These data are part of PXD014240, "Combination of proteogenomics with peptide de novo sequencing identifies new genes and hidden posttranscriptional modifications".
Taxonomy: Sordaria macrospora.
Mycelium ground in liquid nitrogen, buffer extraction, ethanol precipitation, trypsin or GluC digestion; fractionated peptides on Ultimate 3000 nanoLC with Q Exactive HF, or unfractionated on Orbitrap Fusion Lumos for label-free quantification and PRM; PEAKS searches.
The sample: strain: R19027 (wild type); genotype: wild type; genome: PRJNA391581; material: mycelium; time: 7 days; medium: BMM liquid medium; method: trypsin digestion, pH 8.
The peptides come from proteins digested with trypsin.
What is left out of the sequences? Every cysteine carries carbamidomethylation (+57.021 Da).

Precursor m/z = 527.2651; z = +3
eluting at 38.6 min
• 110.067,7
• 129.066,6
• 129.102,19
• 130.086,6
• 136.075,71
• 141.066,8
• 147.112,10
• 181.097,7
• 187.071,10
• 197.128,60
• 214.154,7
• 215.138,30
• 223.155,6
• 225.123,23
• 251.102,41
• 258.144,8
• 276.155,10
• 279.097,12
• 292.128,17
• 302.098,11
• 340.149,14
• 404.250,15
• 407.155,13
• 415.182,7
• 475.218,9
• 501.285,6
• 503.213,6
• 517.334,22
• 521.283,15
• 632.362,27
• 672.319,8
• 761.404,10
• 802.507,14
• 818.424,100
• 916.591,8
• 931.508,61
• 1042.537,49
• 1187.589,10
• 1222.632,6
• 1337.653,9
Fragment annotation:
* 147.112 = y1
* 276.155 = y2
* 404.250 = y3
* 517.334 = y4
* 632.362 = y5
* 761.404 = y6
* 818.424 = y7
* 931.508 = y8
* 1222.632 = y10
* 1337.653 = y11
* 129.102 = y1-H2O
* 130.086 = y1-NH3
* 258.144 = y2-H2O
* 1042.537 = y9-NH3
* 521.283 = y9-H2O^2
* 225.123 = b2-H2O
* 340.149 = b3-H2O
* 503.213 = b4-H2O
* 215.138 = a2
* 187.071 = int. GE
* 251.102 = int. DY-CO
* 279.097 = int. DY
* 292.128 = int. YQ
* 302.098 = int. GED
* 407.155 = int. DYQ
* 415.182 = int. LGED
* 136.075 = immonium Y
Likeliest peptide: ELDYQLGEDIKEK (confidence 99%)
Modified residues: none
Formula: C69H110N16O26
Mass error: -2.7 ppm
Intensity explained: 80%
Cleavages seen: 10 of 12
Species: Sordaria macrospora
Stretches of unproven order: E1-L2, Y4-Q5